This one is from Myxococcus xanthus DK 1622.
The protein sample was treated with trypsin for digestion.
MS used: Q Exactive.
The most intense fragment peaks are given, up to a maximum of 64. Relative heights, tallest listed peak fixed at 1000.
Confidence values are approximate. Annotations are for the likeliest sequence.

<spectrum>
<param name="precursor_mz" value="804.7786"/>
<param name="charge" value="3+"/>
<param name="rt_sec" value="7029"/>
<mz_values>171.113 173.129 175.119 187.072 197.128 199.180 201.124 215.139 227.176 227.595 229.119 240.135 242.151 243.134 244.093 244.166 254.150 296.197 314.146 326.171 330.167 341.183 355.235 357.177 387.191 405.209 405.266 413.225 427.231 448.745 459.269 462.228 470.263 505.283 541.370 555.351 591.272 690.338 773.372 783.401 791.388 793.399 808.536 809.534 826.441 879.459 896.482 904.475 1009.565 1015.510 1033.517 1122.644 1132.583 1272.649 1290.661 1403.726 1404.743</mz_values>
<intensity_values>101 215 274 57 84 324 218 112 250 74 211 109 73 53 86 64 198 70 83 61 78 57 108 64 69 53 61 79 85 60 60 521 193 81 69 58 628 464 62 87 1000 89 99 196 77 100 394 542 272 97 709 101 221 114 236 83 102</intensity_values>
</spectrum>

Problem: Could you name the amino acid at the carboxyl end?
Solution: Arginine, i.e. R.

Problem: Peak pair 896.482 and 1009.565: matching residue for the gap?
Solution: The gap amounts to 113.083; the matching residue is leucine or isoleucine (L/I) at residue mass 113.084.

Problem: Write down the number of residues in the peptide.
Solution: The peptide has 22 residues.

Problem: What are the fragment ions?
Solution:
y1 +R: 175.119
y3 +TE: 405.209
y4 +G: 462.228
y5 +E: 591.272
y6 +V: 690.338
y7 +T: 791.388
y8 +I: 904.475
y9 +E: 1033.517
y10 +V: 1132.583
y12 +GT: 1290.661
y13 +I: 1403.726
b2 +IL: 227.176
b3 +Q: 355.235
b4 +D: 470.263
b8: 896.482
b9 +I: 1009.565
b10 +I: 1122.644
y3-H2O: 387.191
y7-H2O: 773.372
y9-H2O: 1015.510
y12-H2O: 1272.649
b8-NH3: 879.459
a2: 199.180
internal IG: 171.113
internal TV-CO: 173.129
internal EG: 187.072
internal IT-H2O: 197.128
internal TV: 201.124
internal IT: 215.139
internal DI: 229.119
internal LQ: 242.151
internal EI: 243.134
internal QD: 244.093
internal NQA: 314.146
internal TVE: 330.167
internal LQD: 357.177
internal INQA: 427.231

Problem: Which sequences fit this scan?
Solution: ILQDINQAIIGTVEITVEGTER
Chance of being right: 90%

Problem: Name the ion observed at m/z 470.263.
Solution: The m/z 470.263 peak is b4, meaning the first 4 residues (ILQD), charge 1+.

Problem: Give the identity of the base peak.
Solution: m/z 791.388 is identified as y7, representing the last 7 residues (TVEGTER), charge 1+.